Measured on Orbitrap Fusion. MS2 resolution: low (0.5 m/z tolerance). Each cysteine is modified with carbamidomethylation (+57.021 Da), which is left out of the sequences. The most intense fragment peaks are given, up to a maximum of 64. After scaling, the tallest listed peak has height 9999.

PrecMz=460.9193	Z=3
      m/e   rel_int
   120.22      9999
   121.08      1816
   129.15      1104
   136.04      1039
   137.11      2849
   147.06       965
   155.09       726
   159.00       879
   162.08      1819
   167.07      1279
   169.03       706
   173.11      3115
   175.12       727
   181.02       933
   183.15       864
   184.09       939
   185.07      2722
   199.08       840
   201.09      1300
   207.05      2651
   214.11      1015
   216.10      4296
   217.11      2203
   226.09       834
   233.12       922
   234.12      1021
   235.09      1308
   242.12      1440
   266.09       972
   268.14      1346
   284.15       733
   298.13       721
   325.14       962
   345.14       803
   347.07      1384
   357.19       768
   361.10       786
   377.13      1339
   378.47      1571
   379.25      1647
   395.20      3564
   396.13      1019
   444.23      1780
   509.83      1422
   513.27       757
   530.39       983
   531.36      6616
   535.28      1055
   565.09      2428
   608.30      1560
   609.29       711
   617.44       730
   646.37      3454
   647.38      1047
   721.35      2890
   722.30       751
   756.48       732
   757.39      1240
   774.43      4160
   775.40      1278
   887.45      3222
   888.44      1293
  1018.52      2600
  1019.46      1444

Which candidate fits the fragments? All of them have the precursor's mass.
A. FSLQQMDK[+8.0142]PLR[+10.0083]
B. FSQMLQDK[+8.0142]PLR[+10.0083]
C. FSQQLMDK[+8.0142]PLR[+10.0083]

B = FSQMLQDK[+8.0142]PLR[+10.0083].

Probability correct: 99%
Ion assignments: 120.22 imm(F), 167.07 y1-18, 185.07 y1, 207.05 a2, 216.10 y5^3+, 235.09 b2, 298.13 y2, 345.14 b3-18, 395.20 y3, 396.13 y3 iso1, 444.23 y7^2+, 509.83 y8^2+, 513.27 y4-18, 531.36 y4, 617.44 y10^2+, 646.37 y5, 647.38 y5 iso1, 756.48 y6-18, 757.39 y6-17, 774.43 y6, 775.40 y6 iso1, 887.45 y7, 888.44 y7 iso1, 1018.52 y8, 1019.46 y8 iso1